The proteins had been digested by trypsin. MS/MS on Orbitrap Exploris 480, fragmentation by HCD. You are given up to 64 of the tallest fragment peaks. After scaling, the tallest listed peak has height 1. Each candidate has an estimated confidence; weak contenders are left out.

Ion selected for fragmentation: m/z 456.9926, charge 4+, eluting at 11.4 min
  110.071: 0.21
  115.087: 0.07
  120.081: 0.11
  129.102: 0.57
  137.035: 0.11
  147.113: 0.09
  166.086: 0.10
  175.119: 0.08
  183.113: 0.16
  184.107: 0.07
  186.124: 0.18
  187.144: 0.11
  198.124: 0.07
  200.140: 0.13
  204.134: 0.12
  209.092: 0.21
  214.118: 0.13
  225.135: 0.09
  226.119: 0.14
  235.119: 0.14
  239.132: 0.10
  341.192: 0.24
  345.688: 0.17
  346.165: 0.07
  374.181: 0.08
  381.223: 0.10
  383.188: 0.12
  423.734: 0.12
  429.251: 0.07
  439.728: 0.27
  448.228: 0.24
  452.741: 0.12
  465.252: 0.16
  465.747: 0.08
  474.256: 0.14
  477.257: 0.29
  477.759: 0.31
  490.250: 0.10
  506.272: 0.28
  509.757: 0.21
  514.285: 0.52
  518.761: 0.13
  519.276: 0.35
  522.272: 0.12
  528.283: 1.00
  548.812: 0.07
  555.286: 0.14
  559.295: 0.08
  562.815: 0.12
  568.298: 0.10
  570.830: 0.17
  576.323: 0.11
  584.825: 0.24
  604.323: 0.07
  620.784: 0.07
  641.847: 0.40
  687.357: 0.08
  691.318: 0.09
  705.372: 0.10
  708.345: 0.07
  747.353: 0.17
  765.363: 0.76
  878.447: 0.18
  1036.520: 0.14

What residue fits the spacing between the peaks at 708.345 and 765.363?
A gap of 57.018 fits glycine (G), residue mass 57.021.

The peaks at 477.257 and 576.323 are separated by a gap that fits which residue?
The separation is 99.066, consistent with valine (V) at residue mass 99.068.

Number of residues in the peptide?
The peptide has 17 residues.

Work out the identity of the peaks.
* 147.113 = y1 +K
* 204.134 = y2 +G
* 341.192 = y3 +H
* 555.286 = y5 +VD
* 708.345 = y6 +H[Oxidation]
* 765.363 = y7 +G
* 383.188 = y7++
* 878.447 = y8 +I
* 439.728 = y8++
* 490.250 = y9++ +T
* 1036.520 = y10 +G
* 518.761 = y10++
* 568.298 = y11++ +V
* 477.257 = b4
* 239.132 = b4++
* 576.323 = b5 +V
* 345.688 = b6++ +N
* 423.734 = b8++ +VG
* 474.256 = b9++ +T
* 129.102 = y1-H2O
* 186.124 = y2-H2O
* 691.318 = y6-NH3
* 346.165 = y6-NH3++
* 747.353 = y7-H2O
* 374.181 = y7-H2O++
* 509.757 = y10-H2O++
* 225.135 = b2-H2O
* 226.119 = b2-NH3
* 559.295 = b5-NH3
* 465.252 = b9-H2O++
* 465.747 = b9-NH3++
* 452.741 = precursor-NH3++++
* 214.118 = int VN
* 235.119 = int PH
* 448.228 = int PHVN
* 604.323 = int PHVNVG
* 110.071 = H immonium

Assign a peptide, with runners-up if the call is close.
NKPHVNVGTIGH[Oxidation]VDHGK, 90%

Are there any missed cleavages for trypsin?
There are none.

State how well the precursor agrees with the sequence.
The m/z should be 456.9920 in theory, so the error is +1.2 ppm.

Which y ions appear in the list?
y1, y2, y3, y5, y6, y7, y8, y9, y10 and y11.

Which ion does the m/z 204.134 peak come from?
You are looking at y2 at m/z 204.134, which corresponds to the last 2 residues (GK), charge 1+.